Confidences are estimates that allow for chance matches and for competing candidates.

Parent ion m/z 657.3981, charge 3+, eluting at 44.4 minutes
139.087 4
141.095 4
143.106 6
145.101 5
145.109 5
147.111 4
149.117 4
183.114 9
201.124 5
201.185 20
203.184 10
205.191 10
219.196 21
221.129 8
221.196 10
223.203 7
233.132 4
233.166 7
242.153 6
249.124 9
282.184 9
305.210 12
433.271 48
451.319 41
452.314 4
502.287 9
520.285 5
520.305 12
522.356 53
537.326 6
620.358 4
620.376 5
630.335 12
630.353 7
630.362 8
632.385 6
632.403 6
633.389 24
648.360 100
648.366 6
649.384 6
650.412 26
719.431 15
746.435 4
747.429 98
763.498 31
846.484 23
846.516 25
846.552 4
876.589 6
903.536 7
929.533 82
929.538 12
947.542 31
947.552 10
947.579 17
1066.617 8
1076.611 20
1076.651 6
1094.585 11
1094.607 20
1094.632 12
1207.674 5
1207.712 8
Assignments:
- y1, 451.319
- y2, 522.356
- y3, 650.412
- y4, 763.498
- y5, 876.589
- b1, 433.271
- b2, 520.305
- b3, 648.360
- b4, 747.429
- b5, 846.484
- b6, 947.542
- b7, 1094.607
- b8, 1207.712
- y3-H2O, 632.403
- y3-NH3, 633.389
- b2-H2O, 502.287
- b3-H2O, 630.353
- b6-H2O, 929.538
- b7-H2O, 1076.611
- a3, 620.358
- a4, 719.431
- a7, 1066.617
- internal VT-H2O, 183.114
- internal VT, 201.124
- internal TF-CO, 221.129
- internal TF, 249.124
- tag ion, 305.210
Assignment: (itraq8)-QSQVVTFILQAK(itraq8)
Confidence: near certain
PTMs: an iTRAQ 8-plex tag on the N-terminus and an iTRAQ 8-plex tag on K12
Theoretical neutral mass: 1969.1822 Da
Mass error: -4.9 ppm
Intensity explained: 63%
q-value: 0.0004
Organism: Felis catus

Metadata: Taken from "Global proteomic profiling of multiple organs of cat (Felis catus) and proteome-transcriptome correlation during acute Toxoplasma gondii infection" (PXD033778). The biological source of the sample is Felis catus. Sample details: time: 7 days post-infection. Protease: trypsin. The mass spectrometer was TripleTOF 5600.